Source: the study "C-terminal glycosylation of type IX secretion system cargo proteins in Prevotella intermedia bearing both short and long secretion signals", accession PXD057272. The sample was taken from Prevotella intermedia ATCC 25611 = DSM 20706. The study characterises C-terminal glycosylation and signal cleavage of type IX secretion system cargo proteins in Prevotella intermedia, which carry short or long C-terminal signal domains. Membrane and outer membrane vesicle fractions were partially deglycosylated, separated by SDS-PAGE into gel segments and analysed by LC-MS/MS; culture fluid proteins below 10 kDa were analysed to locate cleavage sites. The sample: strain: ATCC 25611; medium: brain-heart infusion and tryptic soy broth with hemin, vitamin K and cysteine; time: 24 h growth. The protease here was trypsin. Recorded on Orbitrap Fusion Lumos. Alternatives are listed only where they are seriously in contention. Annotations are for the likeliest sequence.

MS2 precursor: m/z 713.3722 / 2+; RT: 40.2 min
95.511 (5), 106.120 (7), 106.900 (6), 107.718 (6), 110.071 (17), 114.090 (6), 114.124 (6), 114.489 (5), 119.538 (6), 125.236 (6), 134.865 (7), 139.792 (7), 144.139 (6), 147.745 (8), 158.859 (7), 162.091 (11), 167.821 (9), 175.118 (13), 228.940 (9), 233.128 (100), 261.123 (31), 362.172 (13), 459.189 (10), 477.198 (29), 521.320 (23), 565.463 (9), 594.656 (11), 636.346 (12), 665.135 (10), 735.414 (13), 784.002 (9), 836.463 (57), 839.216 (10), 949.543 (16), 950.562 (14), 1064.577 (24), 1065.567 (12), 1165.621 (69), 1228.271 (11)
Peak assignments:
* 175.118 = y_1
* 233.128 = a_2
* 261.123 = b_2
* 362.172 = b_3
* 459.189 = b_4-H2O
* 477.198 = b_4
* 521.320 = y_4
* 636.346 = y_5
* 735.414 = y_6
* 836.463 = y_7
* 949.543 = y_8
* 1064.577 = y_9
* 1165.621 = y_10
Sequence: (+26.02)-AYTDLTVDFAKR [0.80] or other [0.20]
Measured neutral mass: 1424.730 Da